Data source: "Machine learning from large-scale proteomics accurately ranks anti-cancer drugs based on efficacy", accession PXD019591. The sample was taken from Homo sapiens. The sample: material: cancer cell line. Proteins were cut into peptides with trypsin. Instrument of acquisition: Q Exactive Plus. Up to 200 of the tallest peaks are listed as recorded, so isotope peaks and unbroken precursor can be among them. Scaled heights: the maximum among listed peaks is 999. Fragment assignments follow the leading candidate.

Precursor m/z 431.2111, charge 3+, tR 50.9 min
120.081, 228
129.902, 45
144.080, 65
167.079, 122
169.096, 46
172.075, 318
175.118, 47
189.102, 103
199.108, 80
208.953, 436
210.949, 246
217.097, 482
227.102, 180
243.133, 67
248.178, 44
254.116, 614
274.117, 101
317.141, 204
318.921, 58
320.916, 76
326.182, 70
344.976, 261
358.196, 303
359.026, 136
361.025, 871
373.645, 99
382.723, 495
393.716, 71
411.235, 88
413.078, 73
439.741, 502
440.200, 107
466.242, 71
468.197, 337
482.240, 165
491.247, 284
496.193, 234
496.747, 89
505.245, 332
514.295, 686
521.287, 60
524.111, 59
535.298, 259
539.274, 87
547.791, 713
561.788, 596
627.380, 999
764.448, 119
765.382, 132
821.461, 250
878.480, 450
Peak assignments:
120.081  imm F
169.096  b2-H3PO4
243.133  y2-H2O
358.196  y3
382.723  y6++
411.235  y7++
439.741  y8++
514.295  y4
547.791  y10-H3PO4++
627.380  y5
764.448  y6
821.461  y7
878.480  y8
Peptide call: VS[Phospho]FGGHLRPEL
Posterior probability: 0.99
Error: -0.6 ppm
Cleavages seen: 6 of 10
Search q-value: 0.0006
From protein: Proliferation marker protein Ki-67 (MKI67, P46013)
Position in protein: 506-516
Species: Homo sapiens
Precursor neutral mass: 1290.611 Da